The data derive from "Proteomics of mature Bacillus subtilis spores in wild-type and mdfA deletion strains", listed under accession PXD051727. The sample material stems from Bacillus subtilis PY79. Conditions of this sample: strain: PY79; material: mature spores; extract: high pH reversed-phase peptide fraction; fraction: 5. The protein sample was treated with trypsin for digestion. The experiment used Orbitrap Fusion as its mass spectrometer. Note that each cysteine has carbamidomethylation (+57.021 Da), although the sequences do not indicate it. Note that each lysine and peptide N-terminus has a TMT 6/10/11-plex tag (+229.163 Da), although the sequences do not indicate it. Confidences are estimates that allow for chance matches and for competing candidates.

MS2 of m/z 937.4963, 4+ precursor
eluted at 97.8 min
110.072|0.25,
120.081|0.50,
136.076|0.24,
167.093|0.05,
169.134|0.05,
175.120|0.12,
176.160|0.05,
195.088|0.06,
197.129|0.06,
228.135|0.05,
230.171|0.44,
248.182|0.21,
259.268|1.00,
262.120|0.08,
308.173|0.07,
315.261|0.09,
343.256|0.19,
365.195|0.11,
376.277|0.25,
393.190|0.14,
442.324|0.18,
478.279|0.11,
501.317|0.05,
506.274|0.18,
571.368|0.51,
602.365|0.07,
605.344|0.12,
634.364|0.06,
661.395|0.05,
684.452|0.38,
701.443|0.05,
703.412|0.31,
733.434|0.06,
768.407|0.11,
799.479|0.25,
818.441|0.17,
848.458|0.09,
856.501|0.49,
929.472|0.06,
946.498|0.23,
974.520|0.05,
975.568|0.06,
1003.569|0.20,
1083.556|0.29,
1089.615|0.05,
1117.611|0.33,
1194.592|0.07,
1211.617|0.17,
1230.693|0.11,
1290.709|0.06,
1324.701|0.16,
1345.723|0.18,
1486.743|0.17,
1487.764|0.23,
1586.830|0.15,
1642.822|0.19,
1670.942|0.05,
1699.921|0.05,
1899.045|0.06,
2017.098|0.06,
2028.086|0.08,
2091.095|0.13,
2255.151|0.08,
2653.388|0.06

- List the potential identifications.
  1) IVEIN[Deamidated]GFNIDFYPTGHLVYIQHQDTTGVIGR, 0.99

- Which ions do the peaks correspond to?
  110.072 → imm H
120.081 → imm F
136.076 → imm Y
167.093 → internal-GH-CO
175.120 → y1
195.088 → internal-GH
228.135 → internal-NI
230.171 → cleaved tag
262.120 → internal-FN
308.173 → internal-GHL
315.261 → a1
343.256 → b1
393.190 → internal-PTGH
442.324 → b2
501.317 → y5
506.274 → internal-PTGHL
571.368 → b3
602.365 → y6
605.344 → internal-PTGHLV
684.452 → b4
703.412 → y7
799.479 → b5
818.441 → y8
856.501 → b6
929.472 → y9-NH3
946.498 → y9
975.568 → a7
1003.569 → b7
1083.556 → y10
1089.615 → a8
1117.611 → b8
1194.592 → y11-NH3
1211.617 → y11
1230.693 → b9
1324.701 → y12
1345.723 → b10
1487.764 → y13
1586.830 → y14
1699.921 → y15
2255.151 → y20

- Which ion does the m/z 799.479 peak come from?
  What appears at m/z 799.479 is b5, namely the first 5 residues (IVEIN), charge 1+.

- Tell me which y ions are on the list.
  y1, y5, y6, y7, y8, y9, y10, y11, y12, y13, y14, y15 and y20.